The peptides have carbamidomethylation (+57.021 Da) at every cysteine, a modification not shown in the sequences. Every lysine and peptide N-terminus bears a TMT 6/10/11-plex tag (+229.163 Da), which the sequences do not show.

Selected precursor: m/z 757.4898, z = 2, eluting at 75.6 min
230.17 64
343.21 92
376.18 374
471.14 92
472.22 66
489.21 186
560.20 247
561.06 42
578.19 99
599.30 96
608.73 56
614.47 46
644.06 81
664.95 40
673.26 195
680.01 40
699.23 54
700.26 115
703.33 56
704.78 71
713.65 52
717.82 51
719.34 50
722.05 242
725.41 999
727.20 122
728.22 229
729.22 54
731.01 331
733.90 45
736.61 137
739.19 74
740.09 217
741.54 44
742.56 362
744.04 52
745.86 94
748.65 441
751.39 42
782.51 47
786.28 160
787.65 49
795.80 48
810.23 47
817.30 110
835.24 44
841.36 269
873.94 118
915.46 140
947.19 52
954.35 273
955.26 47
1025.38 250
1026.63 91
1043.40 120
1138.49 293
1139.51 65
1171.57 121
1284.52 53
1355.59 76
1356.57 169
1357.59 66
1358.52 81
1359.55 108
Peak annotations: y1 = 376.18, y2 = 489.21, y3 = 560.20, y4 = 673.26, y5 = 786.28, y6 = 915.46, y7 = 1043.40, y8 = 1171.57, b1 = 343.21, b2 = 471.14, b3 = 599.30, b4 = 728.22, b5 = 841.36, b6 = 954.35, b7 = 1025.38, b8 = 1138.49, a4 = 700.26, precursor-H2O++ = 748.65, y3 iso1 = 561.06, b4 iso1 = 729.22, b6 iso1 = 955.26, b8 iso1 = 1139.51
Plausible peptides:
1) LQQELLAIK [0.50]
2) LQQELLALK [0.50]
Leucine and isoleucine cannot be told apart here.

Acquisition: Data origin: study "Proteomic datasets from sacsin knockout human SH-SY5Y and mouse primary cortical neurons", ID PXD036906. This one is from Mus musculus. Proteins were subjected to digestion with trypsin. Note that fragmentation was by CID. MS2 resolution: low (0.5 m/z tolerance).